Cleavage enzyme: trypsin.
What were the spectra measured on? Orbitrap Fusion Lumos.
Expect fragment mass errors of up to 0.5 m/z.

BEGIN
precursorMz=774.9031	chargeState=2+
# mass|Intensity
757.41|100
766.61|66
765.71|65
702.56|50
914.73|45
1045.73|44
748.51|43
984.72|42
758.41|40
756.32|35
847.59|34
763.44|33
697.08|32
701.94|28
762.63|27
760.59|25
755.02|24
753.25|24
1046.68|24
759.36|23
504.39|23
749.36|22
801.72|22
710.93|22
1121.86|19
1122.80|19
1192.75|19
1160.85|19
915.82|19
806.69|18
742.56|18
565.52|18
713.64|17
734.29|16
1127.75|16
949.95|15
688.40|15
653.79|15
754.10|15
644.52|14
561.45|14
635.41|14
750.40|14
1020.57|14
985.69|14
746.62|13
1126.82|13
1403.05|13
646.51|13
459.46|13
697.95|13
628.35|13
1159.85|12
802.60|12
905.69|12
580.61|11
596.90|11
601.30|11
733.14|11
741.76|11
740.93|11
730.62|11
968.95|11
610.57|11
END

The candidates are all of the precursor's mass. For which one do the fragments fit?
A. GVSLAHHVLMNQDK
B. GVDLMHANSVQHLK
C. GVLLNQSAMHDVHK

Option A. Looking at matched b and y ions, we get 22 for A, 6 for B and 7 for C.

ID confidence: firm
Labelled peaks: 765.71 precursor-H2O 2+, 702.56 b7, 914.73 b9, 1045.73 b10, 748.51 y6, 984.72 y8, 847.59 y7, 697.08 y12 2+, 1046.68 b10 isotope, 504.39 y4, 749.36 y6 isotope, 801.72 b8, 1121.86 y9, 1192.75 y10, 915.82 b9 isotope, 565.52 b6, 644.52 b12 2+ or y11-H2O 2+, 561.45 y9 2+, 635.41 y5, 985.69 y8 isotope, 746.62 y13 2+, 1159.85 b11, 802.60 b8 isotope